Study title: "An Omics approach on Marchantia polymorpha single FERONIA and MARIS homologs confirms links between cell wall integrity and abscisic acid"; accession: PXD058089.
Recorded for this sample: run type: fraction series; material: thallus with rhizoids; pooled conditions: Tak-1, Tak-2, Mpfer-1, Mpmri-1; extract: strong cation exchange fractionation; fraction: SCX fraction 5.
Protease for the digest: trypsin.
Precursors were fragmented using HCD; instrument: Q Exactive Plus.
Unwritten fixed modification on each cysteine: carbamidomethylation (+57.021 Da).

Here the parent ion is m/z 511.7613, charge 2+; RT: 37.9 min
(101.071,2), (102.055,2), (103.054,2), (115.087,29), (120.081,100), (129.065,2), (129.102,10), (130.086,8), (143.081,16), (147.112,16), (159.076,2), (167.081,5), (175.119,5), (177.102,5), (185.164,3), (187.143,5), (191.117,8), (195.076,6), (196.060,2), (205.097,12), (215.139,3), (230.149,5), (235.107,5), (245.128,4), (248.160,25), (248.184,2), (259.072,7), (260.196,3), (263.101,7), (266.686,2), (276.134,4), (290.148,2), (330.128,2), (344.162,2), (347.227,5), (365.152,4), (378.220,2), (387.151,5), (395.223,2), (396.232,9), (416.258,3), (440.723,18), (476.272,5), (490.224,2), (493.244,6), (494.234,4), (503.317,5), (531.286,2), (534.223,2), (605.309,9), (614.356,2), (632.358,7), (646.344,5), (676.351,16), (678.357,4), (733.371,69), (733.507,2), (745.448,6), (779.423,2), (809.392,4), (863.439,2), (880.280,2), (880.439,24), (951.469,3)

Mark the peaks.
101.071  int. GA-CO
102.055  imm. E
115.087  a2
120.081  imm. F
129.065  int. GA
129.102  y1-H2O
130.086  y1-NH3
143.081  b2
147.112  y1
177.102  int. FG-CO
205.097  int. FG
230.149  y2-H2O
248.160  y2
276.134  int. AFG
290.148  b3
330.128  int. AEE
347.227  y3
387.151  int. GAEE
440.723  y8^2
476.272  y4
605.309  y5
676.351  y6
733.371  y7
880.439  y8
951.469  y9

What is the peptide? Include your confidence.
AAFGAEEVTK
Estimated confidence: near certain

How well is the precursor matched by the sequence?
Theoretical m/z 511.7613; mass error 0.0 ppm.